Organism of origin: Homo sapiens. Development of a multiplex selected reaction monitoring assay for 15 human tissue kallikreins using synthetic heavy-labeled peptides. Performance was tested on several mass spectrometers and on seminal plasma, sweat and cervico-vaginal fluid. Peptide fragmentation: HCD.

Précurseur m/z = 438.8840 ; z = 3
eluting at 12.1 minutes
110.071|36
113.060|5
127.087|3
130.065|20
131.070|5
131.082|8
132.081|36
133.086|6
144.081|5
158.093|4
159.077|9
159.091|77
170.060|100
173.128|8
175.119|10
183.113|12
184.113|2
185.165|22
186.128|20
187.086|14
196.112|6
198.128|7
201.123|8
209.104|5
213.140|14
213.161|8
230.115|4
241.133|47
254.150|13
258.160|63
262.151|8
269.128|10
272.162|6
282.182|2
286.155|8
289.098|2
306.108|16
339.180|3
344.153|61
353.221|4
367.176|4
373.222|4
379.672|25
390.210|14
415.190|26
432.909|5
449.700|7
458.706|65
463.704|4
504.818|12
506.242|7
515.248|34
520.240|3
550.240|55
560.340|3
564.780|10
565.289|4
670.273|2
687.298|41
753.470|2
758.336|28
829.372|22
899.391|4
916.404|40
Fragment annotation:
175.12 y1
262.15 y2
390.21 y3
550.24 y4
687.30 y5
344.15 y5^2
758.34 y6
379.67 y6^2
829.37 y7
415.19 y7^2
916.40 y8
458.71 y8^2
515.25 y9^2
564.78 y10^2
286.16 b2
158.09 y1-NH3
670.27 y5-NH3
449.70 y8-H2O^2
506.24 y9-H2O^2
258.16 a2
131.08 int(SA-CO)
159.08 int(SA)
173.13 int(LS-CO)
183.11 int(LS-H2O)
185.17 int(VL-CO)
201.12 int(LS)
209.10 int(AH)
213.16 int(VL)
230.12 int(SAA)
254.15 int(LSA-H2O)
272.16 int(LSA)
289.10 int(C(cam)Q)
110.07 imm. H
159.09 imm. W
Possible sequences: {"WVLSAAHC(cam)QSR": "99%"}
Modifications: carbamidomethylation on C8; Mass error: +0.2 ppm; Cleavages seen: 10 of 10; Protein: Kallikrein-15 (KLK15, Q9H2R5); Organism: Homo sapiens; Order not fixed by the main ion series: none